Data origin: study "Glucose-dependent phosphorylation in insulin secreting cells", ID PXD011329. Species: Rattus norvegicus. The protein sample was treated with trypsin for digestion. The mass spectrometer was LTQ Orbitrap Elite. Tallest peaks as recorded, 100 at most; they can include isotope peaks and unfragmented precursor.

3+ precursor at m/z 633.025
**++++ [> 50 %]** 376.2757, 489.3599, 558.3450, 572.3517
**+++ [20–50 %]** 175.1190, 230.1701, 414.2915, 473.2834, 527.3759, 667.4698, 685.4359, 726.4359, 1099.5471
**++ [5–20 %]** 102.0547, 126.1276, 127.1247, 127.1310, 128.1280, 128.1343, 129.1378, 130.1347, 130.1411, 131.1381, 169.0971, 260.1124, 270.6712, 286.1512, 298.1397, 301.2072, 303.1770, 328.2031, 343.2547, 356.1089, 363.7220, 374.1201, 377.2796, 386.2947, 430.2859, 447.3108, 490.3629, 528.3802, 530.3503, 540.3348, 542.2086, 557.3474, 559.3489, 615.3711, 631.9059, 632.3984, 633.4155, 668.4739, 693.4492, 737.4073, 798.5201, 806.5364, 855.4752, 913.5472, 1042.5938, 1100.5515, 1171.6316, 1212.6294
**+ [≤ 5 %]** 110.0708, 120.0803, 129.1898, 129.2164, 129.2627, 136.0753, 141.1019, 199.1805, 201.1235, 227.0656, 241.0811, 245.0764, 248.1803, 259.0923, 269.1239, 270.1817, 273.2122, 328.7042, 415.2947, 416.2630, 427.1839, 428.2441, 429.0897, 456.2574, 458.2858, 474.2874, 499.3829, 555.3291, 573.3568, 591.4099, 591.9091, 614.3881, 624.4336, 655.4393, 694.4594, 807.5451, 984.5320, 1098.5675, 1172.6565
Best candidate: [TMT6plex]-LSQPAEEDLIVGLQR
Confidence: confident, 99%
Other candidates: none
PTMs: a TMT 6/10/11-plex tag on the N-terminus | Matched intensity: 60% | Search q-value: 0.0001 | Protein: Protein deacetylase HDAC6 (Hdac6, A0A1L5YJQ7) | Protein positions: 58-72 | Taxon: Rattus norvegicus | Neutral mass: 1896.053 Da
Marked peaks:
175.1190	y(1)
303.1770	y(2)
416.2630	y(3)
473.2834	y(4)
572.3517	y(5)
685.4359	y(6)
798.5201	y(7)
913.5472	y(8)
1042.5938	y(9)
1171.6316	y(10)
343.2547	b(1)
430.2859	b(2)
558.3450	b(3)
726.4359	b(5)
855.4752	b(6)
1099.5471	b(8)
1212.6294	b(9)
286.1512	y(2)-NH3
456.2574	y(4)-NH3
555.3291	y(5)-NH3
540.3348	b(3)-H2O
530.3503	a(3)
141.1019	internal PA-CO
169.0971	internal PA
227.0656	internal ED-H2O
241.0811	internal EE-H2O
245.0764	internal ED
259.0923	internal EE
270.1817	internal IVG
298.1397	internal PAE
356.1089	internal EED-H2O
374.1201	internal EED
427.1839	internal PAEE
542.2086	internal PAEED
102.0547	imm. E
230.1701	cleaved tag
126.1276	reporter ion
127.1247	reporter ion
127.1310	reporter ion
128.1280	reporter ion
128.1343	reporter ion
129.1378	reporter ion
130.1347	reporter ion
130.1411	reporter ion
131.1381	reporter ion
474.2874	y(4) isotope
559.3489	b(3) isotope
573.3568	y(5) isotope
1100.5515	b(8) isotope